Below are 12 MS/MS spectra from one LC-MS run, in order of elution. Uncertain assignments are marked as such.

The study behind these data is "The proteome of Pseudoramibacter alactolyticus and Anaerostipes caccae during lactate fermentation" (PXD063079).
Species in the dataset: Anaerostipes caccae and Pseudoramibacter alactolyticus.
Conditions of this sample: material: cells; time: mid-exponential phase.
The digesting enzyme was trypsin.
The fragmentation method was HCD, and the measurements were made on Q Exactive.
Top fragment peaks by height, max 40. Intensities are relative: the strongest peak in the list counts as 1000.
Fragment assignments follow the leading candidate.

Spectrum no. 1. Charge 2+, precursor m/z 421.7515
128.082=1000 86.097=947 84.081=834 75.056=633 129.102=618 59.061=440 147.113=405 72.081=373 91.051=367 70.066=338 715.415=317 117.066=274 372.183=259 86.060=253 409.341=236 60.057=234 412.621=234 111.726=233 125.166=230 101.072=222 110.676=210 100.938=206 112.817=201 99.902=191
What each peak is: none made
Likeliest peptide: unknown

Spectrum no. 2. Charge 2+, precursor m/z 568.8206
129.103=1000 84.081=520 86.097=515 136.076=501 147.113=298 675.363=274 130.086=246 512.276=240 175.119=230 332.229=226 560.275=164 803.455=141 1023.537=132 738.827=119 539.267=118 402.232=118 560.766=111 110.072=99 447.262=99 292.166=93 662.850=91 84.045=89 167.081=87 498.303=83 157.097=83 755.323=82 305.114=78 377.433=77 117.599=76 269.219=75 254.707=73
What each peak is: y1 at 147.113 | y3 at 332.229 | y4 at 447.262 | y6 at 675.363 | y7 at 803.455 | y7 2+ at 402.232 | y9 at 1023.537 | y9 2+ at 512.276 | y1-H2O at 129.103 | y1-NH3 at 130.086 | int YK at 292.166 | imm(E-H2O) at 84.045 | imm(K-NH3) at 84.081 | imm(L/I) at 86.097 | imm(Y) at 136.076
Likeliest peptide: IGYKVEDGKK (prob. 95%)

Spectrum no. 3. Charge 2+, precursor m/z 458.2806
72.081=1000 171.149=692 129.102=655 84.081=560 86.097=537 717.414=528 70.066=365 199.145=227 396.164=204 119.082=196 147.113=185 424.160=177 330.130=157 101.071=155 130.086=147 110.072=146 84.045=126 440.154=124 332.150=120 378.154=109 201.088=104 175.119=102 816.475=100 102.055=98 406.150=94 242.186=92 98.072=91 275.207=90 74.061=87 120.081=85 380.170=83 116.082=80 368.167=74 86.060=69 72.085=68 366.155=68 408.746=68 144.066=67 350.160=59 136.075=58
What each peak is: y1 at 147.113 | y2 at 275.207 | y6 at 717.414 | y7 at 816.475 | y7 2+ at 408.746 | b2 at 199.145 | y1-H2O at 129.102 | y1-NH3 at 130.086 | a2 at 171.149 | a3 at 242.186 | int AE at 201.088 | int AEE at 330.130 | imm(V) at 72.081 | imm(E-H2O) at 84.045 | imm(K-NH3) at 84.081 | imm(L/I) at 86.097 | imm(E) at 102.055
Likeliest peptide: VVAEELKK (prob. 60%)

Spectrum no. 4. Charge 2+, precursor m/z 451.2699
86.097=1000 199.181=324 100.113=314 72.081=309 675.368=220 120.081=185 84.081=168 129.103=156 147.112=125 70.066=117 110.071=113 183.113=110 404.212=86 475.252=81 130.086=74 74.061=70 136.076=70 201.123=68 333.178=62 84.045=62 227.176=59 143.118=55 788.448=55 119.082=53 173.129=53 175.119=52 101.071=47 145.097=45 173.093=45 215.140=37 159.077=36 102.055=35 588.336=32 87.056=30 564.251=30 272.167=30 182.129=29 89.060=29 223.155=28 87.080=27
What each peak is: y1 at 147.112 | y3 at 333.178 | y4 at 404.212 | y5 at 475.252 | y6 at 588.336 | y7 at 675.368 | y8 at 788.448 | b2 at 227.176 | y1-H2O at 129.103 | y1-NH3 at 130.086 | a2 at 199.181 | int LS-CO at 173.129 | int LS-H2O at 183.113 | int LS at 201.123 | imm(E-H2O) at 84.045 | imm(K-NH3) at 84.081 | imm(L/I) at 86.097 | imm(E) at 102.055
Likeliest peptide: LLSLAAGEK (prob. 90%)

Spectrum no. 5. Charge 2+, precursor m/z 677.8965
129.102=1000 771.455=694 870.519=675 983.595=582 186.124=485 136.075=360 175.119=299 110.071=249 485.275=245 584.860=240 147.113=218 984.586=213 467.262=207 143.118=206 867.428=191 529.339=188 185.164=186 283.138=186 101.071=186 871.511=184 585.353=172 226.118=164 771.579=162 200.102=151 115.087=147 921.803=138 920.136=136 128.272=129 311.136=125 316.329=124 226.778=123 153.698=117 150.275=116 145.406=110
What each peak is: y1 at 175.119 | y5 at 529.339 | y7 at 771.455 | y8 at 870.519 | y9 at 983.595 | y11 2+ at 584.860 | b5 at 485.275 | b5-H2O at 467.262 | imm(Q) at 101.071
Likeliest peptide: ADGKLVNQLVAAR (prob. 95%)

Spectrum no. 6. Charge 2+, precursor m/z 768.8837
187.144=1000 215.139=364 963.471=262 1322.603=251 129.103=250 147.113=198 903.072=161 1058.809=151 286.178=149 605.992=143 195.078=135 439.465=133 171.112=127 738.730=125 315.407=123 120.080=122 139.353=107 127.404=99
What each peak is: y1 at 147.113 | y8 at 963.471 | y12 at 1322.603 | b2 at 215.139 | b3 at 286.178 | y1-H2O at 129.103 | a2 at 187.144
Likeliest peptide: TIASNSGELEQM(+15.99)LK (prob. 85%)

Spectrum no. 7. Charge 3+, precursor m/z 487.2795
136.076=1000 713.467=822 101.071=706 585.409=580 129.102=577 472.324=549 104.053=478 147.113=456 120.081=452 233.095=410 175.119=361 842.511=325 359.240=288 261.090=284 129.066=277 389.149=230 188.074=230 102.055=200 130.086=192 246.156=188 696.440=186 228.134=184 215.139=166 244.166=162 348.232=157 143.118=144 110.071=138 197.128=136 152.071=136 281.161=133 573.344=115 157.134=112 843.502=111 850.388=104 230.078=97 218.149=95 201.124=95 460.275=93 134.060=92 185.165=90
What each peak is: none made
Likeliest peptide: no reliable match

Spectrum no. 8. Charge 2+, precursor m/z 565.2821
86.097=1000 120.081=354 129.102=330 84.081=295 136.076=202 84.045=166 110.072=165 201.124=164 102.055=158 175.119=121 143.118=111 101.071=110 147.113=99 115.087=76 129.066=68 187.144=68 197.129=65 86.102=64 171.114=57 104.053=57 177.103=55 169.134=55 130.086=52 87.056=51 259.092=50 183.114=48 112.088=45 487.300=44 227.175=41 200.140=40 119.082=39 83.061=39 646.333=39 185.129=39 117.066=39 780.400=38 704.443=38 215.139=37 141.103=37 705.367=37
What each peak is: none made
Likeliest peptide: not identified

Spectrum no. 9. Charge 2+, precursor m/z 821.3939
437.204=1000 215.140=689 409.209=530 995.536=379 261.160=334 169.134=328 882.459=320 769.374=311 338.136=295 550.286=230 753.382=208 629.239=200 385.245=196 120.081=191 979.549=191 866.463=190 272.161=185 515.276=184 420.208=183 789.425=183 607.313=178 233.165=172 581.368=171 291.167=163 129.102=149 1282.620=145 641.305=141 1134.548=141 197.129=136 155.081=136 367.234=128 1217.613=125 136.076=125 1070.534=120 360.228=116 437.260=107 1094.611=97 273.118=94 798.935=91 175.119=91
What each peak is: none made
Likeliest peptide: unassigned

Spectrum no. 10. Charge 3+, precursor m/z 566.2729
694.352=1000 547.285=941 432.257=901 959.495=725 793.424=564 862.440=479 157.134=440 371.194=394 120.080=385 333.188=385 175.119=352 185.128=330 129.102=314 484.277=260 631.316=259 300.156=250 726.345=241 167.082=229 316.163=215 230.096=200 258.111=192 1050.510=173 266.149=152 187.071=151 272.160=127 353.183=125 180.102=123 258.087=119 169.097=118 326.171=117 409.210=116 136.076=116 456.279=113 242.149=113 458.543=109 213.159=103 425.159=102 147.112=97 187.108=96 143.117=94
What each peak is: none made
Likeliest peptide: unidentified

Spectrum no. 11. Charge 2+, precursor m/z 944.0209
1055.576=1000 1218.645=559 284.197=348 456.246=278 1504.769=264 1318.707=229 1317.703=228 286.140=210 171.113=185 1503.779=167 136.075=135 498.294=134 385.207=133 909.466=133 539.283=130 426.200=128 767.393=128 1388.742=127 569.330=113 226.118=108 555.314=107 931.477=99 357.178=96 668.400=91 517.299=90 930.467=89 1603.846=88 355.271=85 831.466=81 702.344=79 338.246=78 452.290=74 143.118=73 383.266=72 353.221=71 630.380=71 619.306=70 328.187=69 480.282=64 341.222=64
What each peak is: y13 at 1504.769 | y14 at 1603.846 | b2 at 171.113 | b3 at 284.197 | b4 at 383.266 | a2 at 143.118 | a4 at 355.271 | imm(Y) at 136.075
Likeliest peptide: LGLVGGLSYQDILTYFK (prob. 60%)

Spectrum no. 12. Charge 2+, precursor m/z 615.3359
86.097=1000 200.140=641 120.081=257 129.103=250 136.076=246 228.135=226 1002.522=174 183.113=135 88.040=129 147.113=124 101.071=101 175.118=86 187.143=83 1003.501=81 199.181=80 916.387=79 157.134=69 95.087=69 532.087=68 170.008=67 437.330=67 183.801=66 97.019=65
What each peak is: none made
Likeliest peptide: not identified